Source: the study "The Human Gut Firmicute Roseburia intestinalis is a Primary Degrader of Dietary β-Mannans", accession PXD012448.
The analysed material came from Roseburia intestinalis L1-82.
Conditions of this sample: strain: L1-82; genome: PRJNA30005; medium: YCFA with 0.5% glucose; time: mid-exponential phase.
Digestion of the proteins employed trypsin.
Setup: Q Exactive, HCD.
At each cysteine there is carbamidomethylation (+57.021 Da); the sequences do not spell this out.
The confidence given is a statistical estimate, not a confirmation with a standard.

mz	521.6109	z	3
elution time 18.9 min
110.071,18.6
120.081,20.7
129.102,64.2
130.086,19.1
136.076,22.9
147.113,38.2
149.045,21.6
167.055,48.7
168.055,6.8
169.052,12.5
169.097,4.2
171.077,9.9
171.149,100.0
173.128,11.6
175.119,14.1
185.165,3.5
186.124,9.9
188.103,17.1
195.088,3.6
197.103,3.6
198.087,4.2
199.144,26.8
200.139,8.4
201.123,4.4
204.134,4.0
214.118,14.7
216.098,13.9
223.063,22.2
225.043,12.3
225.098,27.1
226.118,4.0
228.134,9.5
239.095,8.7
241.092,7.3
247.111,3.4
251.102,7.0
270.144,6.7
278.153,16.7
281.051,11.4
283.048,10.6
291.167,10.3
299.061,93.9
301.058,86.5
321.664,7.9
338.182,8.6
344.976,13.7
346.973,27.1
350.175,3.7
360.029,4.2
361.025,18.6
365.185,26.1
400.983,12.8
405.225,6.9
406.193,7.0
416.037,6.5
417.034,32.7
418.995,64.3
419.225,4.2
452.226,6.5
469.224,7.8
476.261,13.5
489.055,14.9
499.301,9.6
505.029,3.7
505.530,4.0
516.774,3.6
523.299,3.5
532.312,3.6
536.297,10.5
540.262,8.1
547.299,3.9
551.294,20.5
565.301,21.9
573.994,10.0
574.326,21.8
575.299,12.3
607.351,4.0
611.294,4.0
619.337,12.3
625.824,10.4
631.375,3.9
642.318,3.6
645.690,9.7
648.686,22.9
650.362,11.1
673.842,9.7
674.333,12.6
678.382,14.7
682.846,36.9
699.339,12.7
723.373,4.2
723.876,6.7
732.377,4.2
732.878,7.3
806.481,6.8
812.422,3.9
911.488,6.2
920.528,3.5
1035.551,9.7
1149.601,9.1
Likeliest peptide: VVNTNDNKISLSMK (confidence 0.99)
Chemical formula: C65H115N19O23S | Precursor mass error: -1.6 ppm | Intensity explained: 30% | Source protein: 30S ribosomal protein S1 (rpsA_1, C7G8Z2) | Location: 249-262 | Observed mass: 1561.811 Da | Residues whose order the peaks leave open: S10-L11
Peaks accounted for: 147.113 [y1]; 278.153 [y2]; 365.185 [y3]; 565.301 [y5]; 678.382 [y6]; 806.481 [y7]; 920.528 [y8]; 1035.551 [y9]; 1149.601 [y10]; 575.299 [y10 2+]; 625.824 [y11 2+]; 682.846 [y12 2+]; 732.377 [y13 2+]; 199.144 [b2]; 129.102 [y1-H2O]; 130.086 [y1-NH3]; 673.842 [y12-H2O 2+]; 674.333 [y12-NH3 2+]; 723.373 [y13-H2O 2+]; 171.149 [a2]; 723.876 [y13-H2O 2+ isotope]; 732.878 [y13 2+ isotope]